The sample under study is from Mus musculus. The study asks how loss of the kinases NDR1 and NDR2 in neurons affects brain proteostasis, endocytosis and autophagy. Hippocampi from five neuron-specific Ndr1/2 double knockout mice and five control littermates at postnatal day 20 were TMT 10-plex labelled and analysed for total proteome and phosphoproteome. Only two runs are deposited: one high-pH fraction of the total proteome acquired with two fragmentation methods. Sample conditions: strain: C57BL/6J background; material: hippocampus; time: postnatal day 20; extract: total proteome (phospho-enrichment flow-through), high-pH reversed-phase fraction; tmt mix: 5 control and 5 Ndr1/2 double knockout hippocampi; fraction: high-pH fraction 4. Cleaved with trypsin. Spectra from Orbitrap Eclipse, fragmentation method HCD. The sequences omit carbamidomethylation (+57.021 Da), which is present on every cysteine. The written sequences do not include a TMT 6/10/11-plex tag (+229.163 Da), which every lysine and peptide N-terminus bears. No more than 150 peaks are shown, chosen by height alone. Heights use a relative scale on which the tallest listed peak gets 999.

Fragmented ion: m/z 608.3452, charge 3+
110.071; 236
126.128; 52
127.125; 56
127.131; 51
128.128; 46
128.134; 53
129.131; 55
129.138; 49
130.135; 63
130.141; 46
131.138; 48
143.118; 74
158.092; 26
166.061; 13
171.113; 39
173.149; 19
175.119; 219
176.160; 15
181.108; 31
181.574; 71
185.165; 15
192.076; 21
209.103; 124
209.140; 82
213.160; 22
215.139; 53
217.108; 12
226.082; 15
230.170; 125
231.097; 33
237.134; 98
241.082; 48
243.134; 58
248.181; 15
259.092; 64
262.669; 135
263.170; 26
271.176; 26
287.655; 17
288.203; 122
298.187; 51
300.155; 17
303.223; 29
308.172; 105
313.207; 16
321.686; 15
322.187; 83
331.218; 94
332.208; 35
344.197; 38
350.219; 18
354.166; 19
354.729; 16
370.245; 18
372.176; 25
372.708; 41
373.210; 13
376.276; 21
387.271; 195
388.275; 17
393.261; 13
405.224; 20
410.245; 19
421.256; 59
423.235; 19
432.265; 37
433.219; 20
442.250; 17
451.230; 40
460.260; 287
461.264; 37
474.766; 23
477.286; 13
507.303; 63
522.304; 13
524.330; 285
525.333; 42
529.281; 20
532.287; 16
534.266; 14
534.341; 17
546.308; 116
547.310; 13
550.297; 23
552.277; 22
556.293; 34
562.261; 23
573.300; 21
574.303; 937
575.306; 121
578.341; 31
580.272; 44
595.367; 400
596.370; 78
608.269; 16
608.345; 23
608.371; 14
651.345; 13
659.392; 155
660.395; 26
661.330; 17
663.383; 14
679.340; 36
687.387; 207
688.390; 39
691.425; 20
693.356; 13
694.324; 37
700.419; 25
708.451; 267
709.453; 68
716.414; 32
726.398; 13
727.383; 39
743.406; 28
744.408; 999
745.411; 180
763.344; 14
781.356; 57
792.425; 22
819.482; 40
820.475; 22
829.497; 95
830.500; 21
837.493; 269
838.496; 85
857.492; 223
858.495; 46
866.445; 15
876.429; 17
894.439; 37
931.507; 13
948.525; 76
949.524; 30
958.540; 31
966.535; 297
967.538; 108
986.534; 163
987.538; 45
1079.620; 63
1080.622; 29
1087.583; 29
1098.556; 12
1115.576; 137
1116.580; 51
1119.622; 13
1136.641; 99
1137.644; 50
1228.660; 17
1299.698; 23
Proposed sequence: TENLGLEELAHVLR (prob. 99%)
Modifications: only the fixed ones
Molecular formula: C77[13C]4H136N21[15N]O25
Mass error: -0.8 ppm
Share of listed intensity explained: 90%
Cleavages seen: 13 of 13
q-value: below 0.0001
Taxon: Mus musculus
Precursor neutral mass: 1822.014 Da
Stretches of unproven order: none
Annotation:
175.119: y1
288.203: y2
387.271: y3
524.330: y4
262.669: y4++
595.367: y5
298.187: y5++
708.451: y6
354.729: y6++
837.493: y7
966.535: y8
1079.620: y9
1136.641: y10
331.218: b1
460.260: b2
574.303: b3
687.387: b4
744.408: b5
857.492: b6
986.534: b7
1115.576: b8
1228.660: b9
1299.698: b10
158.092: y1-NH3
271.176: y2-NH3
370.245: y3-NH3
507.303: y4-NH3
578.341: y5-NH3
691.425: y6-NH3
819.482: y7-H2O
820.475: y7-NH3
410.245: y7-H2O++
948.525: y8-H2O
474.766: y8-H2O++
1119.622: y10-NH3
442.250: b2-H2O
556.293: b3-H2O
726.398: b5-H2O
727.383: b5-NH3
1098.556: b8-NH3
303.223: a1
432.265: a2
546.308: a3
659.392: a4
716.414: a5
829.497: a6
958.540: a7
1087.583: a8
608.345: parent+++
143.118: internal LG-CO
171.113: internal LG
181.108: internal AH-CO
185.165: internal VL-CO
209.103: internal AH
209.140: internal HV-CO
213.160: internal VL
215.139: internal LE-CO
231.097: internal EE-CO
237.134: internal HV
241.082: internal EE-H2O
243.134: internal LE
259.092: internal EE
300.155: internal GLE
308.172: internal AHV
322.187: internal LAH
350.219: internal HVL
354.166: internal LEE-H2O
372.176: internal LEE
421.256: internal LAHV
451.230: internal ELAH
110.071: immonium H
230.170: cleaved tag
126.128: reporter
127.125: reporter
127.131: reporter
128.128: reporter
128.134: reporter
129.131: reporter
129.138: reporter
130.135: reporter
130.141: reporter
131.138: reporter
263.170: y4++ M+1
388.275: y3 M+1
461.264: b2 M+1
525.333: y4 M+1
547.310: a3 M+1
575.306: b3 M+1
596.370: y5 M+1
660.395: a4 M+1
688.390: b4 M+1
709.453: y6 M+1
745.411: b5 M+1
830.500: a6 M+1
838.496: y7 M+1
858.495: b6 M+1
949.524: y8-H2O M+1
967.538: y8 M+1
987.538: b7 M+1
1080.622: y9 M+1
1116.580: b8 M+1
1137.644: y10 M+1